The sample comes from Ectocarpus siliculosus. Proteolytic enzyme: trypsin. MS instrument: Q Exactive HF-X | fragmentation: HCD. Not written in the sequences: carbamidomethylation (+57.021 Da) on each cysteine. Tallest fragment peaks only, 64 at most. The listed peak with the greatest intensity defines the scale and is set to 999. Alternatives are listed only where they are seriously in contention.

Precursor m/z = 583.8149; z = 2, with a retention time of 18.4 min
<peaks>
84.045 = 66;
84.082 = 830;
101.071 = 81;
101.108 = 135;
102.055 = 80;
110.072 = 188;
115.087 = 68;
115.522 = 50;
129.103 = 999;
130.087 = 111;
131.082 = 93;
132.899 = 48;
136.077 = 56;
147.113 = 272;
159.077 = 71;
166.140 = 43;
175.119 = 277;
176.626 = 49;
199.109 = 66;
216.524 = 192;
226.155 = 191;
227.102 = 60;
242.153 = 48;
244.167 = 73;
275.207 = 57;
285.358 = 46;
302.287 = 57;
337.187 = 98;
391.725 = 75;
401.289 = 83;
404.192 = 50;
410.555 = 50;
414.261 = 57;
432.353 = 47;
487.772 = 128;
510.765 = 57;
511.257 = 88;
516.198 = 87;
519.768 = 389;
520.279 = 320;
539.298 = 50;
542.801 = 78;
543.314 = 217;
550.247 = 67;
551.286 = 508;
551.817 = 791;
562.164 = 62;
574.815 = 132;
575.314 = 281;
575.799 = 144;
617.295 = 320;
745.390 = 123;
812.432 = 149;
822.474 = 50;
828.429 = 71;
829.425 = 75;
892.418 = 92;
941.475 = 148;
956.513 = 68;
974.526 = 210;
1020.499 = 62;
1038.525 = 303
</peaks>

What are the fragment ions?
147.113 is y1 +K; 275.207 is y2 +K; 812.432 is y7; 941.475 is y8 +E; 1038.525 is y9 +P; 519.768 is y9^2+; 226.155 is b2 +KP; 745.390 is b7; 892.418 is b8 +M(ox); 510.765 is b9^2+ +K; 129.103 is y1-H2O; 130.087 is y1-NH3; 974.526 is y9-CH4SO; 487.772 is y9-CH4SO^2+; 511.257 is y9-NH3^2+; 337.187 is b3-H2O; 828.429 is b8-CH4SO; 956.513 is b9-CH4SO; 101.108 is a1; 551.817 is precursor-CH4SO^2+; 574.815 is precursor-H2O^2+; 617.295 is int. PETFAA; 84.045 is imm(E-H2O); 84.082 is imm(K-NH3); 102.055 is imm(E); 829.425 is b8-CH4SO isotope

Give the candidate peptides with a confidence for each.
KPETFAAM(ox)KK 0.99

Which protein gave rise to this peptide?
Immunophilin (Esi_0355_0021, D7FZ58), residues 182 to 191.

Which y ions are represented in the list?
y1, y2, y7, y8 and y9.